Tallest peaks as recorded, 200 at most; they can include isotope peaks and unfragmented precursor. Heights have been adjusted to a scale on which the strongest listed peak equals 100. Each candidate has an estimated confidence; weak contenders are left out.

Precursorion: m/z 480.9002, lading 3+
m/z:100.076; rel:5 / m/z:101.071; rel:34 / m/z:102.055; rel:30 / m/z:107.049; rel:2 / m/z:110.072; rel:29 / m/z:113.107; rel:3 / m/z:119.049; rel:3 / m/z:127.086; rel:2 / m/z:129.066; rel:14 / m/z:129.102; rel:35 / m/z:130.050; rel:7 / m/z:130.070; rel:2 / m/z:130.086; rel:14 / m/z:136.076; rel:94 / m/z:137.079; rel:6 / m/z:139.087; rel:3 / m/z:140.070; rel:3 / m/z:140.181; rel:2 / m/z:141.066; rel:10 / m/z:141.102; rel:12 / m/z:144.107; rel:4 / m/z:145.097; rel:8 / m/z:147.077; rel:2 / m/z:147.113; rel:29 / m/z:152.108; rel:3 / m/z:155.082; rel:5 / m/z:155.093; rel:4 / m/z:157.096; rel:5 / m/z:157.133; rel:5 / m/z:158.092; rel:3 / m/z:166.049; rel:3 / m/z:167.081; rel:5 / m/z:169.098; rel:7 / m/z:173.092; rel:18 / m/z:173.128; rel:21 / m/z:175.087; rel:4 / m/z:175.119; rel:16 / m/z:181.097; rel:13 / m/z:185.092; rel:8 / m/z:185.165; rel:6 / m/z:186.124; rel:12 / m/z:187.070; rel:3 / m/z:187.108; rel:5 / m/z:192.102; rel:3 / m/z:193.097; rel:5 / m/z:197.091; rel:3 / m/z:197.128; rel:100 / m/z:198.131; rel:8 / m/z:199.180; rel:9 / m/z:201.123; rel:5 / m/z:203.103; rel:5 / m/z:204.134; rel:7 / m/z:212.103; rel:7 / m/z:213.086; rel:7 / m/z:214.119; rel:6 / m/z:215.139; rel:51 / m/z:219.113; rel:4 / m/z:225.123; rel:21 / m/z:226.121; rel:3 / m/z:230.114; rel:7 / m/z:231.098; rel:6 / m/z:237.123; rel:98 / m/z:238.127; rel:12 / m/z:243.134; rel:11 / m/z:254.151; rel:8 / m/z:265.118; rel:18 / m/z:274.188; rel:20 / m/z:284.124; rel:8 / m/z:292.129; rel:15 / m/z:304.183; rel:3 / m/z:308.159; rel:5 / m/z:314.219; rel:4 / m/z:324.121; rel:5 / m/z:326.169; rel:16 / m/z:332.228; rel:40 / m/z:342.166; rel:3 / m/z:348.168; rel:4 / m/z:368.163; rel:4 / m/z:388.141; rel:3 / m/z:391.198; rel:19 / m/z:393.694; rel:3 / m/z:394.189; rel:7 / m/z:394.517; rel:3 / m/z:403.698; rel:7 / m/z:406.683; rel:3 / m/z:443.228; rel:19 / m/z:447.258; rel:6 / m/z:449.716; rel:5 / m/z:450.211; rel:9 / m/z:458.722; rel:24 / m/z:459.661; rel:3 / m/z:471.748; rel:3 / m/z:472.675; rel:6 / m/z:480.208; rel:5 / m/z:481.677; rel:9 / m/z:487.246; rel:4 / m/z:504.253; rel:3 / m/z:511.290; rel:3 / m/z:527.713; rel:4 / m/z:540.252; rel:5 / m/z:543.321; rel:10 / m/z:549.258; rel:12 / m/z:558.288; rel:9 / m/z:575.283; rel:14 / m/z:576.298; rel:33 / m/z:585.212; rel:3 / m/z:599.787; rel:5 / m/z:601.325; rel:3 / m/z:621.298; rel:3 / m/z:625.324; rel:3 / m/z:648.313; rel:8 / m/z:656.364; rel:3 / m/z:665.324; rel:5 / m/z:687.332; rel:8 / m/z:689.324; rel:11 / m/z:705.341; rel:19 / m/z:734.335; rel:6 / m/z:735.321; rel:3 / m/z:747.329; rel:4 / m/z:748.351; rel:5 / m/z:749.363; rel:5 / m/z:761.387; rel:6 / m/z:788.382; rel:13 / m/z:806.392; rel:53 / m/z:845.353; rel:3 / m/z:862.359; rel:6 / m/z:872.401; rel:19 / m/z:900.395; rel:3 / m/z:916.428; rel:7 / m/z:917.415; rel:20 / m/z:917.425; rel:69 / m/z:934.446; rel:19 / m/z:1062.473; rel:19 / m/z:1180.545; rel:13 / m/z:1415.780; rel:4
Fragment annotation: 147.11 (y1); 332.23 (y2); 447.26 (y3); 576.30 (y4); 705.34 (y5); 806.39 (y6); 403.70 (y6(2+)); 934.45 (y7); 549.26 (y8(2+)); 599.79 (y9(2+)); 243.13 (b2); 129.10 (y1-H2O); 130.09 (y1-NH3); 314.22 (y2-H2O); 558.29 (y4-H2O); 687.33 (y5-H2O); 788.38 (y6-H2O); 916.43 (y7-H2O); 917.43 (y7-NH3); 458.72 (y7-H2O(2+)); 540.25 (y8-H2O(2+)); 1180.55 (y9-H2O); 225.12 (b2-H2O); 326.17 (b3-H2O); 102.06 (a1); 215.14 (a2); 203.10 (int(TE-CO)); 212.10 (int(QT-H2O)); 213.09 (int(TE-H2O)); 230.11 (int(QT)); 231.10 (int(TE)); 237.12 (int(TY-CO)); 265.12 (int(TY)); 292.13 (int(YQ)); 101.07 (Q immonium); 136.08 (Y immonium); 137.08 (Y immonium iso1); 238.13 (int(TY-CO) iso1)
Match: ELTYQTEEDK(+57.02)K
How sure: fair

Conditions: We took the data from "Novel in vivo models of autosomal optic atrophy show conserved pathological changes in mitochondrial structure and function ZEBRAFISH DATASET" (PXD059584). The sample material stems from Danio rerio. Conditions of this sample: material: larval heads. Enzyme: trypsin. Measurements were performed with Q Exactive as the instrument. Fragments with a clear isotope pattern were recalculated as singly charged ions.